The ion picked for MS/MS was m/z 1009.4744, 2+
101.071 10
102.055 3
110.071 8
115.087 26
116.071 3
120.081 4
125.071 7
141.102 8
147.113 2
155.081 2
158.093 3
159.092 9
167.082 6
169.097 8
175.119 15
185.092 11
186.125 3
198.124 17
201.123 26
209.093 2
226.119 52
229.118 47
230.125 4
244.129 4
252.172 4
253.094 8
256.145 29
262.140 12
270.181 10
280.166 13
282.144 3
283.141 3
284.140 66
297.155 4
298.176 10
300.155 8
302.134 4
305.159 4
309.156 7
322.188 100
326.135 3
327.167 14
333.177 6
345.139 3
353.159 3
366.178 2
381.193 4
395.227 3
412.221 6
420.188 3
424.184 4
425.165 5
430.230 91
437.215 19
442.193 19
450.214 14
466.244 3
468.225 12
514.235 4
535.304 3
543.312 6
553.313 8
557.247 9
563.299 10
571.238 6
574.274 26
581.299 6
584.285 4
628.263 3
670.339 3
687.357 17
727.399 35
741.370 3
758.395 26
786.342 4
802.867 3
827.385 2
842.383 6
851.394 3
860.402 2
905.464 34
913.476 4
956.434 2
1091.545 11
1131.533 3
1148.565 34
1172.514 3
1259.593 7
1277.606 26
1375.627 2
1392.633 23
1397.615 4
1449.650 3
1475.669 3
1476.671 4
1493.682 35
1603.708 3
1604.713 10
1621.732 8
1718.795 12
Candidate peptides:
- VEAPQTDEGWFALHDFR (prob. 99%)
PTMs: none | Chemical formula: C92H128N24O28 | Bonds covered: 15 of 16 | Measured neutral mass: 2016.934 Da | Order not shown by the fragments: V1-E2
Fragment annotation:
m/z 101.071: imm(Q)
m/z 102.055: imm(E)
m/z 110.071: imm(H)
m/z 120.081: imm(F)
m/z 141.102: internal-AP-CO
m/z 158.093: y(1)-NH3
m/z 159.092: imm(W)
m/z 169.097: internal-AP
m/z 175.119: y(1)
m/z 198.124: internal-PQ-CO
m/z 201.123: a(2)
m/z 226.119: internal-PQ
m/z 229.118: b(2)
m/z 253.094: internal-HD
m/z 282.144: b(3)-H2O
m/z 297.155: internal-APQ
m/z 300.155: b(3)
m/z 305.159: y(2)-NH3
m/z 309.156: internal-PQT-H2O
m/z 322.188: y(2)
m/z 327.167: internal-PQT
m/z 345.139: internal-QTD
m/z 366.178: internal-LHD
m/z 420.188: y(3)-NH3
m/z 437.215: y(3)
m/z 442.193: internal-PQTD
m/z 557.247: y(4)-NH3
m/z 571.238: internal-PQTDE
m/z 574.274: y(4)
m/z 687.357: y(5)
m/z 741.370: y(6)-NH3
m/z 758.395: y(6)
m/z 802.867: y(13)-NH3²⁺
m/z 851.394: y(14)-NH3²⁺
m/z 905.464: y(7)
m/z 1091.545: y(8)
m/z 1131.533: y(9)-NH3
m/z 1148.565: y(9)
m/z 1259.593: y(10)-H2O
m/z 1277.606: y(10)
m/z 1392.633: y(11)
m/z 1475.669: y(12)-H2O
m/z 1476.671: y(12)-H2O M+1
m/z 1493.682: y(12)
m/z 1604.713: y(13)-NH3
m/z 1621.732: y(13)
m/z 1718.795: y(14)

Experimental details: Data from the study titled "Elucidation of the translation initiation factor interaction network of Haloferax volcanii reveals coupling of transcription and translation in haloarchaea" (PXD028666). Taxonomy: Haloferax volcanii. Sample conditions: material: cytoplasmic extract, nickel affinity eluate; extract: His6-tag co-affinity isolation, tryptic digest. The protease used was trypsin. Which instrument and fragmentation? LTQ Orbitrap Velos and HCD.